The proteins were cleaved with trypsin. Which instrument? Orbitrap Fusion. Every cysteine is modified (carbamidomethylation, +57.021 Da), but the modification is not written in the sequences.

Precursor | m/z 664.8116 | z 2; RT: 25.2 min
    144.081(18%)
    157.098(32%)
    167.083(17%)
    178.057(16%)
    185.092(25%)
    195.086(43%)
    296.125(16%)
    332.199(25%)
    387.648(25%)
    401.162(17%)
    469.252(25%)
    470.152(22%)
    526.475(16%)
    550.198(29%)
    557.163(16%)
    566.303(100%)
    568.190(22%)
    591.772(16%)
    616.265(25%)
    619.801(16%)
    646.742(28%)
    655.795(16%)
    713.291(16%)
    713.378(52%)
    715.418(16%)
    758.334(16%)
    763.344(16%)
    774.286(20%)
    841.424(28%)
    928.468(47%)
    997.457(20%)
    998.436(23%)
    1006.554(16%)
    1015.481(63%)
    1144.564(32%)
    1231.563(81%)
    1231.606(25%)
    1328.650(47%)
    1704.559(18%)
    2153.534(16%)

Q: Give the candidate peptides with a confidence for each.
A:
1. PSESSQFPHGQK 99%

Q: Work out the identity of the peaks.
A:
566.303: y5+
1231.563: y11+
1015.481: y9+
713.378: y6+
928.468: y8+
157.098: a2+
841.424: y7+
469.252: y4+
616.265: b6+
185.092: b2+
332.199: y3+
997.457: b9+
167.083: b2-H2O+
401.162: b4+
591.772: b11++
296.125: b3-H2O+

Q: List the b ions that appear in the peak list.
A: b2, b4, b6, b9 and b11.

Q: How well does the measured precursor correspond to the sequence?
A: The calculated m/z is 664.8151, so the error is -5.3 ppm.

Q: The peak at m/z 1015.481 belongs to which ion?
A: The signal at m/z 1015.481 corresponds to y9+, namely the last 9 residues (SSQFPHGQK), charge 1+.